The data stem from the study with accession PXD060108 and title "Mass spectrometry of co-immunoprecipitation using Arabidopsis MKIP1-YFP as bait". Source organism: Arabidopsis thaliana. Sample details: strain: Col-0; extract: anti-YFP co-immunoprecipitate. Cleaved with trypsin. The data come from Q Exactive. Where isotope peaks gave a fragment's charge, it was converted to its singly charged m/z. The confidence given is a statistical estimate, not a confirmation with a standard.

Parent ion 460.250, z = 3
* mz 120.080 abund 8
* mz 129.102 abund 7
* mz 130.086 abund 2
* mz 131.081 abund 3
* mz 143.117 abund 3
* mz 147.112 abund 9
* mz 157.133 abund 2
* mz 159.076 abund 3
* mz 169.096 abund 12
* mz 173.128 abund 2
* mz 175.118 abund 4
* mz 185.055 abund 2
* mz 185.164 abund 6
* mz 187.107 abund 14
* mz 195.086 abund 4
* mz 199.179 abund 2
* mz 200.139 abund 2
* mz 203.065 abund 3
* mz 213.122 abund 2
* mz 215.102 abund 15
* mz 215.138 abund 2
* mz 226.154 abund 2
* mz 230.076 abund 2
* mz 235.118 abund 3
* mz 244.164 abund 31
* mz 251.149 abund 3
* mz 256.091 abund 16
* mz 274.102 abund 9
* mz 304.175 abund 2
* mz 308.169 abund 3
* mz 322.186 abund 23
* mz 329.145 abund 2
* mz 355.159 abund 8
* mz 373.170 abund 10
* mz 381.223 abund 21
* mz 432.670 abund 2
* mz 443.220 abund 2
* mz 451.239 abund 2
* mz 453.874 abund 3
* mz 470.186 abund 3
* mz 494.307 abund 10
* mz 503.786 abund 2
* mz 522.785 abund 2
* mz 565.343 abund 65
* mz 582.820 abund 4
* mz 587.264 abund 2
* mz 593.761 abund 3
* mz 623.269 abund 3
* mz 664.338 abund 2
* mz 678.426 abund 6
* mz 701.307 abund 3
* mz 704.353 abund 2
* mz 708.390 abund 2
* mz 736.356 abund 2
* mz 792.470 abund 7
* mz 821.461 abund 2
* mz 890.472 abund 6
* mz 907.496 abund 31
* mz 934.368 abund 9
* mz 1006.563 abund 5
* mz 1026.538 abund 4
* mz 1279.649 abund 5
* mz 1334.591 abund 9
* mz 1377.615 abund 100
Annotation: 147.112 [y1], 244.164 [y2], 381.223 [y3], 494.307 [y4], 565.343 [y5], 678.426 [y6], 792.470 [y7], 907.496 [y8], 1006.563 [y9], 503.786 [y9(2+)], 582.820 [y11(2+)], 1279.649 [y12], 215.102 [b2], 373.170 [b4], 587.264 [b6], 701.307 [b7], 129.102 [y1-H2O], 130.086 [y1-NH3], 226.154 [y2-H2O], 890.472 [y8-NH3], 355.159 [b4-H2O], 187.107 [a2], 131.081 [int SA-CO], 159.076 [int SA], 185.055 [int DS-H2O], 203.065 [int DS], 230.076 [int DN], 235.118 [int HP], 251.149 [int LH], 256.091 [int DSA-H2O], 274.102 [int DSA], 322.186 [int ALH], 329.145 [int VDN]
Plausible peptides:
* VDSAVDNIALHPK (confident, 99%)
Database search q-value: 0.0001
Order not fixed by the main ion series: S3-A4